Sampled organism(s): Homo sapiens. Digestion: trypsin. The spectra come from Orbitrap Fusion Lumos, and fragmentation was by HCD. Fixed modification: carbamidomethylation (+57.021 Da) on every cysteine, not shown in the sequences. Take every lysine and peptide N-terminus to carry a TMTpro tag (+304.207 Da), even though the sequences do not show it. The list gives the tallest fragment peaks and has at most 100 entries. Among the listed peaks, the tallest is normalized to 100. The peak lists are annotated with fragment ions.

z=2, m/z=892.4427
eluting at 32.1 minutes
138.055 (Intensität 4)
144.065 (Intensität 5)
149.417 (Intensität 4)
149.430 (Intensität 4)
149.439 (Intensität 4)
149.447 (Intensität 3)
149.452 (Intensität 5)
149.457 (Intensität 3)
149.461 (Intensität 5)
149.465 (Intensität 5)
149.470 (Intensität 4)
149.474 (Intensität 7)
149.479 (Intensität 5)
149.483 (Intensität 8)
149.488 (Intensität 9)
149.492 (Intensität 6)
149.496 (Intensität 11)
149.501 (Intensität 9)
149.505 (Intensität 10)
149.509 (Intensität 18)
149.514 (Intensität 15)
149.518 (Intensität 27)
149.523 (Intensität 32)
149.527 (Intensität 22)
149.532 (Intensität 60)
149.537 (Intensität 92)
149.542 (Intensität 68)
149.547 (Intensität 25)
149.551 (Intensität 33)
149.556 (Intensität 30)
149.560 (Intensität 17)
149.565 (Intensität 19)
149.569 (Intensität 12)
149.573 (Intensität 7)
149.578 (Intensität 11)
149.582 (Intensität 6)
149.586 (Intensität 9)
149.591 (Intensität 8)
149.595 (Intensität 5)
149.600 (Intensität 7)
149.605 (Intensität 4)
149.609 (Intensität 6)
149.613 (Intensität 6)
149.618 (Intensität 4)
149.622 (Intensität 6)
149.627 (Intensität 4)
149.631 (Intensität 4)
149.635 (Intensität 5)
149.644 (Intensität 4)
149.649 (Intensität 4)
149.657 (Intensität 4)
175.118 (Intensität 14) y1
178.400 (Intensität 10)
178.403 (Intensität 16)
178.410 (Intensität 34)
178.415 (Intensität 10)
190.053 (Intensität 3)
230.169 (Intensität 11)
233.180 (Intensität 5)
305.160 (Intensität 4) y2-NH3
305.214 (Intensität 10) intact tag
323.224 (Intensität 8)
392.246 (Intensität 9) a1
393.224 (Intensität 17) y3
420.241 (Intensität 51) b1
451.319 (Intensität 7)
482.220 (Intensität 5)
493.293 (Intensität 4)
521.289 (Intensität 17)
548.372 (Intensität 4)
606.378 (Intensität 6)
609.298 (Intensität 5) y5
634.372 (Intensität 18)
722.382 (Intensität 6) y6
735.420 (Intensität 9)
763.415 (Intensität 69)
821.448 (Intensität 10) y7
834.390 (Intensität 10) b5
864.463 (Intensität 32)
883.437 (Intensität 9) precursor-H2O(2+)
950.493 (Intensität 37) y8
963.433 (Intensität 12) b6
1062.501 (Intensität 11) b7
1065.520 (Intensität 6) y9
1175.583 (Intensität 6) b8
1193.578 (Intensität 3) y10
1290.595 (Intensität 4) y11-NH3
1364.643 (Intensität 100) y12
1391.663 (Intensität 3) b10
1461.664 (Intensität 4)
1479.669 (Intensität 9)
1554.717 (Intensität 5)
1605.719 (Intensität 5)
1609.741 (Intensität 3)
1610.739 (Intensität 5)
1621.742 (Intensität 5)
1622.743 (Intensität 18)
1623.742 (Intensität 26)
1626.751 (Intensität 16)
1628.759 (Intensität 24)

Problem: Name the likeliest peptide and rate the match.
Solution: N(deam)GNQDEVLSEAFR
How sure: confident

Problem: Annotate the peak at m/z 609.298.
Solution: m/z 609.298 is due to y5, that is, the last 5 residues (SEAFR), charge 1+.

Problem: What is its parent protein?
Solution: Sentrin-specific protease 1 (SENP1, Q9P0U3), residues 437 to 449.

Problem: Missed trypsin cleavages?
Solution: None were missed.